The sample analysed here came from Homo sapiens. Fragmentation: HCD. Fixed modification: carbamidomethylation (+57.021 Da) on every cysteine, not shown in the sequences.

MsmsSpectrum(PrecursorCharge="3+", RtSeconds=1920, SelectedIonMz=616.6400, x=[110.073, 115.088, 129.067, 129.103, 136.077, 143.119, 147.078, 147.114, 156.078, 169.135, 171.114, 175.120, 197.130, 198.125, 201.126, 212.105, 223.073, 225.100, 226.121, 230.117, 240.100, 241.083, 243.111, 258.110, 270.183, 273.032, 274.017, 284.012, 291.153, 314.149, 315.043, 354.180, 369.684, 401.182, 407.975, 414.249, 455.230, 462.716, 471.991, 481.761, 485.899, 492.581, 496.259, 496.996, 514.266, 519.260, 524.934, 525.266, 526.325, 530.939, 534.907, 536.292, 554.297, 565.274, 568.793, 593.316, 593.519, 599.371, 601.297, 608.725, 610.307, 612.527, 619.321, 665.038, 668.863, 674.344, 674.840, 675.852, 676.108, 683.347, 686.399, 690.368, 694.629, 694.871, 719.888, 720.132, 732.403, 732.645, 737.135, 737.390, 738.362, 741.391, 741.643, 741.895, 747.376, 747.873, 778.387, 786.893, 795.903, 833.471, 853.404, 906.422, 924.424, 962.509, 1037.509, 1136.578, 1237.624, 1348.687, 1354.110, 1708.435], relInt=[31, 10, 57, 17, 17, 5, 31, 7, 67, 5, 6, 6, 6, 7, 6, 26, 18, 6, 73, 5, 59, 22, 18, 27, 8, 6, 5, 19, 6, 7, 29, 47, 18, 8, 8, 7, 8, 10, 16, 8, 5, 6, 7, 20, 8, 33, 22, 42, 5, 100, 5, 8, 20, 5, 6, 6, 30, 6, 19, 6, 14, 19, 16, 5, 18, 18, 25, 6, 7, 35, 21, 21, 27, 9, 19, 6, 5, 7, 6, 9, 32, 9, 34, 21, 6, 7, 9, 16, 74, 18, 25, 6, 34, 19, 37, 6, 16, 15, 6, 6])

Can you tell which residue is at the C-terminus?
That is histidine (H).

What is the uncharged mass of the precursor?
Using (m/z − 1.00728) × 3, the mass is 1846.898 Da.

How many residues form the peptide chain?
The peptide is 17 residues long.

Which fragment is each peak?
156.078 y1 +H; 243.111 y2 +S; 314.149 y3 +A; 401.182 y4 +S; 514.266 y5 +L; 601.297 y6 +S; 738.362 y7 +H; 369.684 y7^2; 924.424 y9 +AD; 462.716 y9^2; 1037.509 y10 +I; 519.260 y10^2; 1136.578 y11 +V; 568.793 y11^2; 1237.624 y12 +T; 619.321 y12^2; 683.347 y13^2 +Q; 747.376 y14^2 +Q; 795.903 y15^2 +P; 530.939 y15^3; 258.110 b2 +EQ; 225.100 y2-H2O; 496.259 y5-H2O; 906.422 y9-H2O; 610.307 y12-H2O^2; 674.344 y13-H2O^2; 674.840 y13-NH3^2; 786.893 y15-H2O^2; 240.100 b2-H2O; 241.083 b2-NH3; 230.117 a2; 354.180 internal-QPQ; 455.230 internal-PQQT; 554.297 internal-PQQTV; 110.073 H immonium; 747.873 y14^2 13C

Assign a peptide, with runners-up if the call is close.
EQPQQTVIADHSLSASH
ID confidence: secure